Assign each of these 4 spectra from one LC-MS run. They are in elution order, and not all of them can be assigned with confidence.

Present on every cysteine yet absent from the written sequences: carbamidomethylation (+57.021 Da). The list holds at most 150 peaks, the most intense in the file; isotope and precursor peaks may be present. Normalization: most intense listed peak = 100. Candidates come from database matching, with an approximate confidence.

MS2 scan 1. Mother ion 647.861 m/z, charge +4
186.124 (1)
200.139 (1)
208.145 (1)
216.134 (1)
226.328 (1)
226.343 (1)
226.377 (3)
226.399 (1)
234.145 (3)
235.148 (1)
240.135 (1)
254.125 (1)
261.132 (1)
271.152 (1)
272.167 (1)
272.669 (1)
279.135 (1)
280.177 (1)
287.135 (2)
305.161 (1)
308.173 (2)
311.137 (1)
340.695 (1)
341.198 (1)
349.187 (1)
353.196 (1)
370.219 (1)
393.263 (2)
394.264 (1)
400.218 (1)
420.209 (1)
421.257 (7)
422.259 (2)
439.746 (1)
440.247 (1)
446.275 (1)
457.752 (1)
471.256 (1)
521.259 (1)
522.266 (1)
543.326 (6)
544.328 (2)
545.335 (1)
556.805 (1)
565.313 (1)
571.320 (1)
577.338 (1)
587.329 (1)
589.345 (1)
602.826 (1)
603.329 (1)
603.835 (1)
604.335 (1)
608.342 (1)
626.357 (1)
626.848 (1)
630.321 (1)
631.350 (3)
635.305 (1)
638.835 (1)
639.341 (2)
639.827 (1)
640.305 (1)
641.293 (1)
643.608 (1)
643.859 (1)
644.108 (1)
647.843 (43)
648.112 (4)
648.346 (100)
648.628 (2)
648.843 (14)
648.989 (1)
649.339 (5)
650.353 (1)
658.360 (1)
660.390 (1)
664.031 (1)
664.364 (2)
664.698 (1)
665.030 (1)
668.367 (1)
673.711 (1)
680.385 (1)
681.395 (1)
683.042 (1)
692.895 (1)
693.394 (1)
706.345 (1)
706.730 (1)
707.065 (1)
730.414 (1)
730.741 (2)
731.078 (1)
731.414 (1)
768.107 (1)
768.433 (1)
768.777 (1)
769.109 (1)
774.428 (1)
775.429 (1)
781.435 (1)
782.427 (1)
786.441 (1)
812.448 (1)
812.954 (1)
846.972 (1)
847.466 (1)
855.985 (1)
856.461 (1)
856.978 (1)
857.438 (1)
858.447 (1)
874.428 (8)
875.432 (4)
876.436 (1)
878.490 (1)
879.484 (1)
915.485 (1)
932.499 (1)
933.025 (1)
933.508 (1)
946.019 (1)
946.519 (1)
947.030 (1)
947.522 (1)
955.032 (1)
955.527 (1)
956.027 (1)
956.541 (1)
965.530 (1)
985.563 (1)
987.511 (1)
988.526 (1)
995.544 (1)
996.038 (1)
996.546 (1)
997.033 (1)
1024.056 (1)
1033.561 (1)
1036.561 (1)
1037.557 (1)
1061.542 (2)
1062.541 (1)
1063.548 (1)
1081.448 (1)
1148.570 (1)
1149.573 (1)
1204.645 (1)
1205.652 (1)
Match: SAQIAKPIRPGQHPAASPTHPSAIR (confidence 99%)
Modified residues: none; Bonds covered: 13 of 24; Protein: Kinesin-1 heavy chain (KIF5B, P33176); Position in protein: 917-941; Measured neutral mass: 2587.415 Da; Peptide ends: one end was not made by the enzyme
Peak labels: 240.14 -> internal PAA; 272.17 -> y5^2+; 272.67 -> y5^2+ M+1; 287.14 -> b3; 340.70 -> y6^2+; 341.20 -> y6^2+ M+1; 400.22 -> b4; 439.75 -> y8^2+; 440.25 -> y8^2+ M+1; 446.28 -> y4; 471.26 -> b5; 543.33 -> y5; 544.33 -> y5 M+1; 545.34 -> y5 M+2; 602.83 -> y12^2+; 603.33 -> y12^2+ M+1; 603.84 -> y12^2+ M+2; 608.34 -> y23^4+; 643.61 -> p-17^4+; 643.86 -> p-17^4+ M+1; 644.11 -> p-17^4+ M+2; 664.03 -> y19^3+; 664.36 -> y19^3+ M+1; 664.70 -> y19^3+ M+2; 665.03 -> y19^3+ M+3; 680.39 -> y6; 692.90 -> b13^2+; 693.39 -> b13^2+ M+1; 706.73 -> y20^3+; 707.07 -> y20^3+ M+1; 730.41 -> y21^3+; 768.11 -> y22^3+; 768.43 -> b15-17^2+; 781.44 -> y7; 812.45 -> b16^2+; 812.95 -> b16^2+ M+1; 846.97 -> b17-18^2+; 855.99 -> b17^2+; 878.49 -> y8; 946.02 -> b19-18^2+; 946.52 -> b19-17^2+; 955.03 -> b19^2+; 955.53 -> b19^2+ M+1; 956.03 -> b19^2+ M+2; 965.53 -> y9; 995.54 -> y19^2+; 996.04 -> y19^2+ M+1; 996.55 -> y19^2+ M+2; 1036.56 -> y10; 1037.56 -> y10 M+1; 1204.65 -> y12; 1205.65 -> y12 M+1

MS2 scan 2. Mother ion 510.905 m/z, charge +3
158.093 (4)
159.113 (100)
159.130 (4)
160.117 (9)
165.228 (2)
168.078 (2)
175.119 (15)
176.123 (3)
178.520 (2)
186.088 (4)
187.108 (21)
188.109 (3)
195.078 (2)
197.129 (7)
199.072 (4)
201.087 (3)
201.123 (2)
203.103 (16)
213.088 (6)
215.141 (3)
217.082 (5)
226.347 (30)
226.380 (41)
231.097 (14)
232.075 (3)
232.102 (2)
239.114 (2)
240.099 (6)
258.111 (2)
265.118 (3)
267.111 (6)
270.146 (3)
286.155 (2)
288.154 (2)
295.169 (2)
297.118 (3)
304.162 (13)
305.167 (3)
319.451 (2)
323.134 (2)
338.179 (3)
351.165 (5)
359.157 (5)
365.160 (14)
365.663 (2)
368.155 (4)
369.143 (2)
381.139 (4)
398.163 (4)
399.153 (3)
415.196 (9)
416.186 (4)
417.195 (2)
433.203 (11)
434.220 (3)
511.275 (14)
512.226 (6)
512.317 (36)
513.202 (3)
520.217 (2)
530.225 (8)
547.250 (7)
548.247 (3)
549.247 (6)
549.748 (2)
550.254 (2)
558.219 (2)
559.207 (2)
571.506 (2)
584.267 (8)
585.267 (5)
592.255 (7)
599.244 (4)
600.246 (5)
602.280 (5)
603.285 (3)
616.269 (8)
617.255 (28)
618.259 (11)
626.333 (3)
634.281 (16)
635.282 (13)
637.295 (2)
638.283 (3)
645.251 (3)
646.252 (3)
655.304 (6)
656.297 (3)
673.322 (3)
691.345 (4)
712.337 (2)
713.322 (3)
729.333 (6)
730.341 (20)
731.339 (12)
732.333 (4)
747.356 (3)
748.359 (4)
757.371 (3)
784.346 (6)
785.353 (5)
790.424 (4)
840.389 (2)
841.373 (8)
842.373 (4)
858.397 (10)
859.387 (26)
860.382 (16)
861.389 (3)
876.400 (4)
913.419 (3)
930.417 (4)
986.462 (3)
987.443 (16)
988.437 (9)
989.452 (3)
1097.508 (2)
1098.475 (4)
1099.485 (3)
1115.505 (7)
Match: SVTEQGAE[Dehydrated]LSNEER (confidence 65%); SVTE[Dehydrated]QGAELSNEER (confidence 15%)
Positional isomers that this scan does not fully resolve.
Measured neutral mass: 1529.693 Da
Peak labels, taking the likeliest candidate: 158.09 -> y1-17; 159.11 -> a2; 160.12 -> a2 M+1; 175.12 -> y1; 176.12 -> y1 M+1; 186.09 -> internal QG; 187.11 -> b2; 188.11 -> b2 M+1; 201.12 -> internal VT; 203.10 -> internal TE-28; 213.09 -> internal TE-18; 231.10 -> internal TE; 232.10 -> internal TE M+1; 240.10 -> internal GAE[Dehydrated]; 258.11 -> internal EQ; 265.12 -> y4-18^2+; 270.15 -> b3-18; 286.16 -> y2-18; 288.15 -> b3; 304.16 -> y2; 305.17 -> y2 M+1; 359.16 -> internal TEQ; 368.16 -> internal QGAE[Dehydrated]; 415.20 -> y3-18; 416.19 -> y3-17; 417.20 -> b4; 433.20 -> y3; 530.23 -> y4-17; 547.25 -> y4; 549.25 -> y10-17^2+; 549.75 -> y10-17^2+ M+1; 550.25 -> y10-17^2+ M+2; 584.27 -> b6-18; 585.27 -> b6-18 M+1; 602.28 -> b6; 603.29 -> b6 M+1; 616.27 -> y5-18; 617.26 -> y5-17; 618.26 -> y5-17 M+1; 634.28 -> y5; 635.28 -> y5 M+1; 655.30 -> b7-18; 656.30 -> b7-17; 673.32 -> b7; 713.32 -> y13-18^2+; 730.34 -> y6-17; 731.34 -> y6-17 M+1; 747.36 -> y6; 784.35 -> b8; 785.35 -> b8 M+1; 840.39 -> y7-18; 841.37 -> y7-17; 842.37 -> y7-17 M+1; 858.40 -> y7; 986.46 -> y9; 1097.51 -> y10-17

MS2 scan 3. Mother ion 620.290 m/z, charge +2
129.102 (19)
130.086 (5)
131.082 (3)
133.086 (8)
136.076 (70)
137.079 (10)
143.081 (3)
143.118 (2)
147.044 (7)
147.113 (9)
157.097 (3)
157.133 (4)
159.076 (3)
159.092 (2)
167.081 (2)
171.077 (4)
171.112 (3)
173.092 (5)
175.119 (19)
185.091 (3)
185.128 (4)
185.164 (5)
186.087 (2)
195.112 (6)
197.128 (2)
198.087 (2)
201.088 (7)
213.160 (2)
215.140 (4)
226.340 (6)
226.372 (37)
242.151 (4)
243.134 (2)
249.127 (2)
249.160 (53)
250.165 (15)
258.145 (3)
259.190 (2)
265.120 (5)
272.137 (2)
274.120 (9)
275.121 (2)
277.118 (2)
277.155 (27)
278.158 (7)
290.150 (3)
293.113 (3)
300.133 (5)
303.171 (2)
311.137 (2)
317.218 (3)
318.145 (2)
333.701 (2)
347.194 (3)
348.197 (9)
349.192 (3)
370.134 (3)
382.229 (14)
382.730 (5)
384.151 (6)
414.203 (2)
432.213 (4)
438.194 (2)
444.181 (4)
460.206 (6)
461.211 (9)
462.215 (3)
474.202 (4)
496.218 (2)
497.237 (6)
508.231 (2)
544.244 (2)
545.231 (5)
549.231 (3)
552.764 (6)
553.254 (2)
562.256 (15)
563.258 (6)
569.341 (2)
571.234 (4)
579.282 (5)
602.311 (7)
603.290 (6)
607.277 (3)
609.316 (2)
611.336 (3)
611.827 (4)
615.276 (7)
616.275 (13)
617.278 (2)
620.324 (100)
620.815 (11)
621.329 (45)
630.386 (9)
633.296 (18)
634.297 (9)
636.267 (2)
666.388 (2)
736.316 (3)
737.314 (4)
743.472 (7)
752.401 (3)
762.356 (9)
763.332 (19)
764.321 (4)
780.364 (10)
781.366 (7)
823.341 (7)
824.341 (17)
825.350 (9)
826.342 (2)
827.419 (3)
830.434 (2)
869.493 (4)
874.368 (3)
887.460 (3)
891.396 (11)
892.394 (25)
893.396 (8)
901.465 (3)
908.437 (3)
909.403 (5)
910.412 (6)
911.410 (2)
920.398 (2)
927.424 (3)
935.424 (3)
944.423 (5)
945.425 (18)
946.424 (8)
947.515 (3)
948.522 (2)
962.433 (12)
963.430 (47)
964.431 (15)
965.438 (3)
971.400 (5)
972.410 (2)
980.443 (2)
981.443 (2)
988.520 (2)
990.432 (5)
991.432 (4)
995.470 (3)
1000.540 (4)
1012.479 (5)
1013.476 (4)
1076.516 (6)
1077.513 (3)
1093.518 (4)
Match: unassigned
Measured neutral mass: 1238.565 Da

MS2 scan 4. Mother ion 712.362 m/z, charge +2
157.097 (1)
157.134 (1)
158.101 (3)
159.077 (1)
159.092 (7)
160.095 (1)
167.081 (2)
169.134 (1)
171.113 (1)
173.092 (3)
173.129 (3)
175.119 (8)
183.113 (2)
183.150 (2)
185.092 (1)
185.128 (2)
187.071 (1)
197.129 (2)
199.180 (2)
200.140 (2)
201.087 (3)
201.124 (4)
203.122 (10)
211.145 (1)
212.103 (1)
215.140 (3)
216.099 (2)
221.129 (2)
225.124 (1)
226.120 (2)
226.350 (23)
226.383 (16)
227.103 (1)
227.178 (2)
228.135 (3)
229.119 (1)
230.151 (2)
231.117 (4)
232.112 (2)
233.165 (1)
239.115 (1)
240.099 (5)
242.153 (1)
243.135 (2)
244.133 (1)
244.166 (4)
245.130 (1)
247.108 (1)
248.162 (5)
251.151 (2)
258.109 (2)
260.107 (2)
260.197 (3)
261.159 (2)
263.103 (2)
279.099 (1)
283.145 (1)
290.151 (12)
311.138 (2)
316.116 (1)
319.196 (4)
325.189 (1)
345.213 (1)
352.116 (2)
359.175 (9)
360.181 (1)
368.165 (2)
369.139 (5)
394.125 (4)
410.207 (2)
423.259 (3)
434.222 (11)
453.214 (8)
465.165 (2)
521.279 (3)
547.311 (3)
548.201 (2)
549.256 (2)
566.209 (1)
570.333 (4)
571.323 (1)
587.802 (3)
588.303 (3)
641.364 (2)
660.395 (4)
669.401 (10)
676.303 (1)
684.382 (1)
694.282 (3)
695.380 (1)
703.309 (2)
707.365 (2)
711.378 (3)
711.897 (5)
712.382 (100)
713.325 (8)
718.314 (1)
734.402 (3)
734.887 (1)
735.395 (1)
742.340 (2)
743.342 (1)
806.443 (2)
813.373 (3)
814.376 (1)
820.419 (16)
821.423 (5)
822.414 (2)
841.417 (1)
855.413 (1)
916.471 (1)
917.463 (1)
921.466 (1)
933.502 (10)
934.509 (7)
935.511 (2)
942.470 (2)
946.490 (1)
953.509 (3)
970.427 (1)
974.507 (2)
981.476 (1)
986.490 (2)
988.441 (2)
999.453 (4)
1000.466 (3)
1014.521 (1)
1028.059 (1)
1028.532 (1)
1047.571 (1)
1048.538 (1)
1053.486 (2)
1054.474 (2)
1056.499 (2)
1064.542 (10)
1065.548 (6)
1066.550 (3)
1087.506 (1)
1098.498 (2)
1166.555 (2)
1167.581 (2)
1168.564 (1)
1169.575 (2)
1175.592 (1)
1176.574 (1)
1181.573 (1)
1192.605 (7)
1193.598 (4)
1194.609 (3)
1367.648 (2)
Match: MVQMICLLCVR via the M+1 peak (confidence 99%)
Modified residues: only the fixed ones; Bonds covered: 8 of 10; Protein: Tuberin (TSC2, P49815); Position in protein: 198-208; Measured neutral mass: 1422.709 Da (M+1 peak)
Peak labels: 175.12 -> y1; 203.12 -> a2; 231.12 -> b2; 359.18 -> b3; 360.18 -> b3 M+1; 434.22 -> y3; 547.31 -> y4; 660.40 -> y5; 820.42 -> y6; 821.42 -> y6 M+1; 916.47 -> y7-17; 933.50 -> y7; 934.51 -> y7 M+1; 935.51 -> y7 M+2; 1064.54 -> y8; 1065.55 -> y8 M+1; 1066.55 -> y8 M+2; 1192.61 -> y9

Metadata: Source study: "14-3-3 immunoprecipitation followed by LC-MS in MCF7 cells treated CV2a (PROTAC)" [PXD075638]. The origin of the sample is Homo sapiens. Recorded for this sample: strain: MCF7; material: cells; extract: pan-14-3-3 immunoprecipitation. Protease for the digest: trypsin. MS2 spectra: HCD, acquired on Orbitrap Exploris 480.